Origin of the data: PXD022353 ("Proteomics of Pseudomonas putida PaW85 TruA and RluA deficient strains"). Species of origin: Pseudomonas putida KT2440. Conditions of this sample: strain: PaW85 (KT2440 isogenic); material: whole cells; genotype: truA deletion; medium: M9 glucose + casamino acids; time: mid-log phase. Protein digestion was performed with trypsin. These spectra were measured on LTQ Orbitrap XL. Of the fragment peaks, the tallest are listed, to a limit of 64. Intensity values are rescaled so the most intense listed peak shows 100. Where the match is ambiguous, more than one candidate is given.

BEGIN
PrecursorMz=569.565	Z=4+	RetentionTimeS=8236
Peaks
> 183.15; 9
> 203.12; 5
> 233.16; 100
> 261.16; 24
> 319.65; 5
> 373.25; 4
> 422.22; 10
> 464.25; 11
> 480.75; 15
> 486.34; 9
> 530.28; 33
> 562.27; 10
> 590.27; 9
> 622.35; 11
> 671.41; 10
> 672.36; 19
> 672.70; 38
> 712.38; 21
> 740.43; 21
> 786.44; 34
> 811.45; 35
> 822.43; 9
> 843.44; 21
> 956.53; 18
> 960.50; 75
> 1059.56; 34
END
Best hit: FLYNRQPIAIVGEDKVEGVK (prob. 90%)
Mods: none
Chemical formula: C104H167N27O30
Bonds covered: 5 of 19
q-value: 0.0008
Residues the ladder does not order: F1-L2, Y3-Q6, P7-I8, A9-I10, G12-K20
Interpreted peaks: 233.16 is a2, 261.16 is b2, 480.75 is y9^2, 530.28 is y10^2, 562.27 is internal-YNRQ, 622.35 is y12^2, 672.36 is y18^3, 672.70 is y18^3 iso1, 822.43 is b6, 960.50 is y9, 1059.56 is y10